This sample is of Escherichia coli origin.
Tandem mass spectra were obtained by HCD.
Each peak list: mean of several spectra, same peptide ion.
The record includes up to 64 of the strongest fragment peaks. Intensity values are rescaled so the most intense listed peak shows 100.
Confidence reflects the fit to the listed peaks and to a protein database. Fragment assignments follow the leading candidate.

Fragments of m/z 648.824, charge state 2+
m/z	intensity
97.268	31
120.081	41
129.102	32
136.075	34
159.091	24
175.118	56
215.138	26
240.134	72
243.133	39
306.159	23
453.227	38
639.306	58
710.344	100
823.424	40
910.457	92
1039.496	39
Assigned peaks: 175.12 y1 | 306.16 y2 | 453.23 y3 | 639.31 y4 | 710.34 y5 | 823.42 y6 | 910.46 y7 | 1039.50 y8 | 240.13 b3-H2O | 215.14 int(LE-CO) | 243.13 int(LE) | 120.08 immonium F | 159.09 immonium W
Best hit: GSLESLAWFMR (99%)
PTMs: none
Organism: Escherichia coli